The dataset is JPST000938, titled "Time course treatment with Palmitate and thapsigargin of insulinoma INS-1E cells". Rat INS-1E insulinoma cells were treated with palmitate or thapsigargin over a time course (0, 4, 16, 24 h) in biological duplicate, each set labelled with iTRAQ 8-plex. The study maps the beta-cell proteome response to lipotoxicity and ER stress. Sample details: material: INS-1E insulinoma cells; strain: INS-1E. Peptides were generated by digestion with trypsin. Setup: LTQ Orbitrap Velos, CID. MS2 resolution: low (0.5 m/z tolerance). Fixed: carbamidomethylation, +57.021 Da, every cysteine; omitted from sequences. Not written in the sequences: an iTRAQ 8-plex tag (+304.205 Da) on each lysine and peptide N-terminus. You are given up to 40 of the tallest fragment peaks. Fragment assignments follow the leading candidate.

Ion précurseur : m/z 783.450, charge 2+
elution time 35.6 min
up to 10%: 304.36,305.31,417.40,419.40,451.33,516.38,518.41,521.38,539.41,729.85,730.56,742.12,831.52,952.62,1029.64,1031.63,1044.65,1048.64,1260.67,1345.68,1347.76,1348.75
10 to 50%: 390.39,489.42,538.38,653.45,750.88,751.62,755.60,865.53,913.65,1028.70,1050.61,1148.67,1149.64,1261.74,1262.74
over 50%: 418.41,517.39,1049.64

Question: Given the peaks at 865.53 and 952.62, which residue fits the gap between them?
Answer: That is a gap of 87.09, so it matches serine (S) (residue mass 87.03).

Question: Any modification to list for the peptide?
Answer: No.

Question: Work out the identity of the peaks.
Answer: 1049.64 (y(7)); 418.41 (b(1)); 517.39 (b(2)); 1148.67 (y(8)); 1050.61 (y(7) isotope); 538.38 (y(2)); 1028.70 (b(7)); 1149.64 (y(8) isotope); 865.53 (y(5)); 653.45 (y(3)); 390.39 (a(1)); 913.65 (b(6)); 489.42 (a(2)); 518.41 (b(2) isotope); 1029.64 (b(7) isotope); 419.40 (b(1) isotope); 952.62 (y(6)); 1031.63 (y(7)-H2O); 516.38 (y(7)-H2O²⁺); 521.38 (y(2)-NH3); 451.33 (y(1)); 539.41 (y(2) isotope)

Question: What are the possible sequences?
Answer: IVPSPDDSK - near certain, 99%

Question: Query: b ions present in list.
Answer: b1, b2, b6 and b7.